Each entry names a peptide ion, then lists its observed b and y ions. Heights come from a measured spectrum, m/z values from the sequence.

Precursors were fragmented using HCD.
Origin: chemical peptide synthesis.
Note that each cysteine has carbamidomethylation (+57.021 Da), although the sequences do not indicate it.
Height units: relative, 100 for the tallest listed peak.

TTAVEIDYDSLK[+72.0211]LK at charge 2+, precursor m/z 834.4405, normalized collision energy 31
147.113	24	y1
203.103	41	b2
260.197	21	y2
274.140	100	b3
373.208	37	b4
460.313	52	y3
469.763	2	y7++
502.251	24	b5
573.397	15	y4
615.335	1	b6
660.429	23	y5
730.362	3	b7
733.393	2	y12++
761.388	1	b13++
775.456	31	y6
783.917	1	y13++
893.425	2	b8
938.519	43	y7
1053.546	90	y8
1095.484	2	b10
1166.630	53	y9
1295.673	52	y10
1394.741	22	y11
1465.778	20	y12

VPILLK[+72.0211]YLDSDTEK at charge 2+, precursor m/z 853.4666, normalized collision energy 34
147.113	100	y1
197.128	18	b2
423.297	6	b4
579.262	9	y5
694.289	7	y6
807.373	8	y7
970.436	18	y8
1170.552	17	y9
1283.637	7	y10

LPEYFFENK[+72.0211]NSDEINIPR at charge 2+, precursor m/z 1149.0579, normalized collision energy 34
175.119	42	y1
211.144	38	b2
272.172	100	y2
340.187	54	b3
385.256	19	y3
499.299	39	y4
503.250	21	b4
612.383	34	y5
741.425	40	y6
797.387	23	b6
856.452	12	y7
943.484	39	y8
1040.472	12	b8
1057.527	84	y9
1257.643	37	y10
1354.631	14	b10
1371.686	73	y11
1500.729	71	y12
1647.797	72	y13
1794.866	41	y14
1957.929	12	y15

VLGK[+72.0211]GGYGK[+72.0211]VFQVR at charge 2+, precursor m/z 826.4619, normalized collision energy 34
175.119	26	y1
213.160	67	b2
270.181	3	b3
274.187	6	y2
402.246	10	y3
470.297	2	b4
549.314	20	y4
648.383	13	y5
691.875	2	y11++
720.386	3	y12++
747.404	2	b7
848.499	6	y6
905.520	35	y7
1068.584	15	y8
1125.605	28	y9
1182.627	100	y10
1382.743	6	y11
1439.764	30	y12

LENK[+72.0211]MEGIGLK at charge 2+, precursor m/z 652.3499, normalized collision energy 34
147.113	29	y1
243.134	48	b2
244.166	2	y5++
260.197	8	y2
317.218	53	y3
357.177	19	b3
374.207	7	y7++
430.302	11	y4
474.265	6	y8++
487.324	46	y5
531.287	7	y9++
557.293	11	b4
595.808	1	y10++
616.366	57	y6
688.333	3	b5
747.407	100	y7
817.376	1	b6
874.398	3	b7
947.523	33	y8
1061.566	84	y9
1190.609	23	y10

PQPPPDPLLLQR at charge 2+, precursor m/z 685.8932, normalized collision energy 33
175.119	5	y1
226.119	31	b2
303.178	1	y2
323.171	1	b3
370.245	5	y6++
416.262	2	y3
420.224	1	b4
476.285	10	y8++
524.811	100	y9++
529.346	2	y4
573.338	58	y10++
642.430	1	y5
739.482	67	y6
854.509	4	y7
951.562	34	y8
1048.615	22	y9
1145.668	55	y10

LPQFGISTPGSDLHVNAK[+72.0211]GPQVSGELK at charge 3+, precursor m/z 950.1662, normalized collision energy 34
147.113	34	y1
211.144	25	b2
260.197	34	y2
339.203	26	b3
446.261	24	y4
486.271	18	b4
533.293	56	y5
543.293	29	b5
632.361	21	y6
656.377	14	b6
725.870	9	b14++
743.409	5	b7
768.412	8	y14++
824.954	5	y15++
844.456	7	b8
857.473	35	y8
914.494	100	y9
954.495	5	y18++
1003.021	62	y19++
1053.545	19	y20++
1097.061	29	y21++
1114.610	35	y10
1153.603	11	y22++
1182.114	22	y23++
1185.647	30	y11
1200.589	23	b12
1255.648	20	y24++
1299.690	78	y12
1313.674	16	b13
1398.759	40	y13
1535.818	15	y14
1648.902	7	y15

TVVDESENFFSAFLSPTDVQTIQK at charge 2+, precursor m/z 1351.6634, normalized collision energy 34
147.113	10	y1
201.123	40	b2
275.171	27	y2
300.192	8	b3
388.255	19	y3
415.219	7	b4
489.303	45	y4
617.362	40	y5
631.293	10	b6
716.430	37	y6
831.457	14	y7
874.379	8	b8
932.505	8	y8
1021.447	28	b9
1029.557	100	y9
1116.589	73	y10
1229.674	29	y11
1376.742	28	y12
1447.779	9	y13
1534.811	26	y14
1681.880	9	y15